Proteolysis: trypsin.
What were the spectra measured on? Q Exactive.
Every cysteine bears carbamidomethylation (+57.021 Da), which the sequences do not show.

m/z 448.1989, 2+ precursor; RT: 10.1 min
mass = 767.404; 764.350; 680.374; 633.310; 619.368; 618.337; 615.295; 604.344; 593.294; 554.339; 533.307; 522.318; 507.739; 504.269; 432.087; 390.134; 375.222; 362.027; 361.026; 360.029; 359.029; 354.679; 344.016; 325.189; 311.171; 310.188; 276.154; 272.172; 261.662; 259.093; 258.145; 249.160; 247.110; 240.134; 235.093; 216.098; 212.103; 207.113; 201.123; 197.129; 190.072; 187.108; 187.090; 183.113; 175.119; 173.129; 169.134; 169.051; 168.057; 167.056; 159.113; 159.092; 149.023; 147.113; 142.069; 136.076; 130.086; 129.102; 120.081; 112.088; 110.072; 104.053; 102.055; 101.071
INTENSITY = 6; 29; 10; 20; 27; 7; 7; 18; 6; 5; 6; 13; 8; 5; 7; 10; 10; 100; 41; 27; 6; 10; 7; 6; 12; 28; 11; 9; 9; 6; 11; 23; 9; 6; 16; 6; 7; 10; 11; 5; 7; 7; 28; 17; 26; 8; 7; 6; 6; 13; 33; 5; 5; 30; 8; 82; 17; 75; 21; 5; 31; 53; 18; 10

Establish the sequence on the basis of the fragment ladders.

In neutral form, the 2+ precursor at m/z 448.1989 has a mass of 894.383 Da.

The y series goes from the C-terminus, and its starting value is water plus a proton (19.018):
y1 147.113: +128.095 = K
y2 276.154: +129.041 = E
y3 375.222: +99.068 = V
y4 504.269: +129.047 = E
y5 633.310: +129.041 = E
y6 764.350: +131.040 = M
What remains between the final y ion and the whole peptide (MH+)? 131.04 = M

Matched peptide: MMEEVEK. Calculated mass: 894.383 Da.

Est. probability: 0.99
Fragment matches: 102.06: immonium E | 104.05: immonium M | 129.10: y1-H2O | 130.09: y1-NH3 | 147.11: y1 | 235.09: a2 | 258.15: y2-H2O | 276.15: y2 | 375.22: y3 | 504.27: y4 | 615.30: y5-H2O | 633.31: y5 | 764.35: y6